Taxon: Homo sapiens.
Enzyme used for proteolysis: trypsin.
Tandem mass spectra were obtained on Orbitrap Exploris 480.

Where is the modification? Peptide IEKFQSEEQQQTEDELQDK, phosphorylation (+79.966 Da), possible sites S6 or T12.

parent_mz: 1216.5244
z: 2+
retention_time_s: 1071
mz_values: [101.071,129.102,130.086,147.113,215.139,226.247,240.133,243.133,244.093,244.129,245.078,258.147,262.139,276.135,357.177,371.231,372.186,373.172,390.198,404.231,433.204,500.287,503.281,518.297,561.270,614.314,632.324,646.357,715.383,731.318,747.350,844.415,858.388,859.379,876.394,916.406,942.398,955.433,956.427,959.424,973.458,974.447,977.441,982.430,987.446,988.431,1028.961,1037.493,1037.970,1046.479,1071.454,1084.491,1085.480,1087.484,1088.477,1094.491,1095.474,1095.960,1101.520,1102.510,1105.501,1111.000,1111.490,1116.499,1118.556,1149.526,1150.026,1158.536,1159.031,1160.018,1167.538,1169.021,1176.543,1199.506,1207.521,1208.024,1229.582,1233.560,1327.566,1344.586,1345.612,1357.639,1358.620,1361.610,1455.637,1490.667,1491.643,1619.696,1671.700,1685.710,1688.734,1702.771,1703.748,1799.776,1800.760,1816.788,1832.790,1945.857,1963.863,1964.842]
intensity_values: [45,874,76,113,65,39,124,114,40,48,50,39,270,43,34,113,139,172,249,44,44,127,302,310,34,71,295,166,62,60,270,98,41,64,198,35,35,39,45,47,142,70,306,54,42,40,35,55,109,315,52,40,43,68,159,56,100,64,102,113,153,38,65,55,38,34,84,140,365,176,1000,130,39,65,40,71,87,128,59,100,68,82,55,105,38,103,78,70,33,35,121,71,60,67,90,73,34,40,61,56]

Checked against y8 at 977.441, y9 at 1105.501 and y10 at 1233.560: S6 fits, no fit for T12. The residue carrying it is S6: IEKFQS(ph)EEQQQTEDELQDK.

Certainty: 0.99
Identified fragments: Q immonium at 101.071 | y1-H2O at 129.102 | y1-NH3 at 130.086 | y1 at 147.113 | a2 at 215.139 | int EK-H2O at 240.133 | b2 at 243.133 | int QD at 244.093 | y2-H2O at 244.129 | int ED at 245.078 | int EK at 258.147 | y2 at 262.139 | int FQ at 276.135 | int LQD at 357.177 | b3 at 371.231 | y3-H2O at 372.186 | y3-NH3 at 373.172 | y3 at 390.198 | int KFQ at 404.231 | b4-H2O at 500.287 | y4 at 503.281 | b4 at 518.297 | y5-H2O at 614.314 | y5 at 632.324 | b5 at 646.357 | b6-H3PO4 at 715.383 | y6 at 747.350 | b7-H3PO4 at 844.415 | y7-H2O at 858.388 | y7-NH3 at 859.379 | y7 at 876.394 | b15-H3PO4++ at 916.406 | b7 at 942.398 | y8-H2O at 959.424 | b8-H3PO4 at 973.458 | y8 at 977.441 | y16-H3PO4++ at 982.430 | y17-H3PO4++ at 1046.479 | b8 at 1071.454 | y9-H2O at 1087.484 | y9-NH3 at 1088.477 | b18-H3PO4++ at 1094.491 | y17++ at 1095.474 | b9-H3PO4 at 1101.520 | y9 at 1105.501 | y18-H3PO4++ at 1111.000 | p-H3PO4++ at 1167.538 | b9 at 1199.506 | p-H2O++ at 1207.521 | p-NH3++ at 1208.024 | b10-H3PO4 at 1229.582 | y10 at 1233.560 | b10 at 1327.566 | y11-NH3 at 1344.586 | b11-H3PO4 at 1357.639 | y11 at 1361.610 | y12 at 1490.667 | y13 at 1619.696 | b13 at 1685.710 | y14-H3PO4 at 1688.734 | b14-H3PO4 at 1702.771 | y15-H3PO4 at 1816.788 | y16-H3PO4 at 1963.863